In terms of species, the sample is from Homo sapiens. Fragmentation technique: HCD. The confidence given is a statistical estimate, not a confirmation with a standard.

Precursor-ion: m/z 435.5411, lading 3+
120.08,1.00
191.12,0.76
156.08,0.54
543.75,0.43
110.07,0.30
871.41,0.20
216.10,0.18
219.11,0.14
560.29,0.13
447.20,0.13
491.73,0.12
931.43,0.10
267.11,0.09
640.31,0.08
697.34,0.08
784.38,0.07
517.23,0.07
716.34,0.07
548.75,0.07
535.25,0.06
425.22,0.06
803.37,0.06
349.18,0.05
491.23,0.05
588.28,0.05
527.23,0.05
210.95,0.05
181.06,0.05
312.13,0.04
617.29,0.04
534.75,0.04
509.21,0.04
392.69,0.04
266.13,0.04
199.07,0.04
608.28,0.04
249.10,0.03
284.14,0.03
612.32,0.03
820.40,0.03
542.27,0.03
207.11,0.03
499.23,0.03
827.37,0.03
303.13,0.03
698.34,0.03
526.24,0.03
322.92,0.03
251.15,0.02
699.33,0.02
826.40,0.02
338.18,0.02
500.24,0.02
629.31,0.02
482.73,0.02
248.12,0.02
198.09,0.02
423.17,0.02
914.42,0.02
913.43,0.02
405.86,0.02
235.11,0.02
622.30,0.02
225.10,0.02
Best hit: AFSQSSHLYQH
P(correct): 0.99
PTMs: none
Molecular formula: C58H81N17O18
Mass error: +5.3 ppm
Intensity explained: 81%
Bonds covered: 10 of 10
Protein's organism: Homo sapiens
Measured neutral mass: 1303.601 Da
Assigned peaks:
120.08,1.00 "imm F"
191.12,0.76 "a2"
156.08,0.54 "y1"
543.75,0.43 "y9 2+"
110.07,0.30 "imm H"
871.41,0.20 "y7"
216.10,0.18 "int SQ"
219.11,0.14 "b2"
560.29,0.13 "y4"
447.20,0.13 "y3"
491.73,0.12 "y8-NH3 2+"
931.43,0.10 "none"
267.11,0.09 "y2-NH3"
640.31,0.08 "none"
697.34,0.08 "y5"
784.38,0.07 "y6"
517.23,0.07 "none"
716.34,0.07 "none"
548.75,0.07 "none"
535.25,0.06 "y9-NH3 2+"
425.22,0.06 "int SSHL"
803.37,0.06 "none"
349.18,0.05 "y5 2+"
491.23,0.05 "y8-H2O 2+"
588.28,0.05 "none"
527.23,0.05 "none"
210.95,0.05 "none"
181.06,0.05 "none"
312.13,0.04 "int SSH"
617.29,0.04 "y10 2+"
534.75,0.04 "y9-H2O 2+"
509.21,0.04 "none"
392.69,0.04 "y6 2+"
266.13,0.04 "y2-H2O"
199.07,0.04 "none"
608.28,0.04 "y10-H2O 2+"
249.10,0.03 "none"
284.14,0.03 "y2"
612.32,0.03 "none"
820.40,0.03 "none"
542.27,0.03 "y4-H2O"
207.11,0.03 "int FS-CO"
499.23,0.03 "none"
827.37,0.03 "none"
303.13,0.03 "int SQS"
698.34,0.03 "none"
526.24,0.03 "none"
322.92,0.03 "none"
251.15,0.02 "int HL"
699.33,0.02 "none"
826.40,0.02 "none"
338.18,0.02 "int SHL"
500.24,0.02 "y8 2+"
629.31,0.02 "none"
482.73,0.02 "none"
248.12,0.02 "none"
198.09,0.02 "int SQ-H2O"
423.17,0.02 "none"
914.42,0.02 "none"
913.43,0.02 "none"
405.86,0.02 "none"
235.11,0.02 "int FS"
622.30,0.02 "none"
225.10,0.02 "int SH"